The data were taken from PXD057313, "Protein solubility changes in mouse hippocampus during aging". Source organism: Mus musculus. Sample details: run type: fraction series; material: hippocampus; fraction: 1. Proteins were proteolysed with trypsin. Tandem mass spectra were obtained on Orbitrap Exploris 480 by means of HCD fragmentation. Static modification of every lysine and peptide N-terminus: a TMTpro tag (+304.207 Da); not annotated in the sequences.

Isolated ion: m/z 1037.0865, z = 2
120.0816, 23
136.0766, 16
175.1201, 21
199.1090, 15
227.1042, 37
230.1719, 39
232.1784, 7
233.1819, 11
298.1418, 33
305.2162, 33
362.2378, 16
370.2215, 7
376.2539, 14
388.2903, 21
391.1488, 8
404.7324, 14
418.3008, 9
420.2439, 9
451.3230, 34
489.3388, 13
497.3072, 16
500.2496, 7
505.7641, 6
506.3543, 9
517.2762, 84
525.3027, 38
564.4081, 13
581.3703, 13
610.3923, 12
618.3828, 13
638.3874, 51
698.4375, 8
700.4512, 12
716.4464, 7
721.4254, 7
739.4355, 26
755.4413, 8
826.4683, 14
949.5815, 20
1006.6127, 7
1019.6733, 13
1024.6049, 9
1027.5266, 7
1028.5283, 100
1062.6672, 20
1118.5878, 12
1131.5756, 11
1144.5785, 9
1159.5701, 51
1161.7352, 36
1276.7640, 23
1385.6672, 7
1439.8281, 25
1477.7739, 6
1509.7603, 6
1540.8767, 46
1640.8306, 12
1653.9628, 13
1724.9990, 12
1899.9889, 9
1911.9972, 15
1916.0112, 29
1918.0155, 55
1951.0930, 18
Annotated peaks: y1 at 451.3230, y2 at 564.4081, b1 at 376.2539, b2 at 489.3388, b3 at 618.3828, b4 at 755.4413, b7 at 1118.5878, b10 at 1509.7603, imm. F at 120.0816, imm. Y at 136.0766, tag ion at 305.2162
Candidates, best first:
- ALEHFTDLYDIK - 90%
Modifications: only the fixed ones
Bond coverage: 7 of 11
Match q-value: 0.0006
Order not shown by the fragments: F5-D7, L8-D10